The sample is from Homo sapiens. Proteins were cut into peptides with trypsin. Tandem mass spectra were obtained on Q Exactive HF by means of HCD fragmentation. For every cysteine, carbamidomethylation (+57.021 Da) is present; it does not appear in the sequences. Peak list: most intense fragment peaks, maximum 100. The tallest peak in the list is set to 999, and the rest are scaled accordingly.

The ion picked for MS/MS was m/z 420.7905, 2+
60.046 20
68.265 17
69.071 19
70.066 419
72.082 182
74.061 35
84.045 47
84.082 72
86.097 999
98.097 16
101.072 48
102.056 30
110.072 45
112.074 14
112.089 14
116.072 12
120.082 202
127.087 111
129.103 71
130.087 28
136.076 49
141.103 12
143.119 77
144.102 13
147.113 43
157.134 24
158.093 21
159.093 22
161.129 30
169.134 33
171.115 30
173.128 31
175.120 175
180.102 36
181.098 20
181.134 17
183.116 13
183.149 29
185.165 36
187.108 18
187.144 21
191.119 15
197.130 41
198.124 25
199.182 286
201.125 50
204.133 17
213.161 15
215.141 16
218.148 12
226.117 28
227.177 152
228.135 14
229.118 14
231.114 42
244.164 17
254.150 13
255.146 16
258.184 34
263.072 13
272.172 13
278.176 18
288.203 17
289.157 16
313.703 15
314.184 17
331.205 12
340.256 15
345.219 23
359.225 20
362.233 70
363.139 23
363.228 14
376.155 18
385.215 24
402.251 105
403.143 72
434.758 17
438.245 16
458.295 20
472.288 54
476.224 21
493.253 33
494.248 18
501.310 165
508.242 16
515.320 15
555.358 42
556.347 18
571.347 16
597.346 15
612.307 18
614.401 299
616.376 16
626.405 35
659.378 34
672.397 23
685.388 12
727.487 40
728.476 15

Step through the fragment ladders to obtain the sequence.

The precursor at m/z 420.7905 with charge 2+ has a neutral mass of 839.566 Da.

y series, read from the C-terminus, beginning at water plus a proton (19.018):
y1 175.120: +156.102 = R
y? 331.205: +156.085 = tentatively R, or G + V, order unknown
y? 402.251: +71.046 = A
y? 501.310: +99.059 = V
y? 614.401: +113.091 = L/I
y? 727.487: +113.086 = L/I
Taking the last y ion from MH+ leaves 113.09 = L/I

We read the b series from the N-terminus, starting from a proton (1.007):
b2 227.177: +226.170 = maybe L/I + L/I
b3 340.256: +113.079 = L/I

Combined: LLLVA<gap 156.085>R. These steps give only the mass of each gap. L is written for L/I.

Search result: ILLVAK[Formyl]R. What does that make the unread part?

The gap of 156.085 is K[Formyl], calculated 156.090.
The peptide's calculated mass is 839.559 Da.

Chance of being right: 90%
Peak identities: V immonium at 72.082 | L/I immonium at 86.097 | internal-VA-CO at 143.119 | y1-NH3 at 158.093 | internal-VA at 171.115 | y1 at 175.120 | internal-LV-CO at 185.165 | a2 at 199.182 | internal-LV at 213.161 | b2 at 227.177 | internal-AK[Formyl] at 228.135 | y2-NH3 at 314.184 | y2 at 331.205 | b3 at 340.256 | y3-NH3 at 385.215 | y3 at 402.251 | y4 at 501.310 | y5 at 614.401 | y6 at 727.487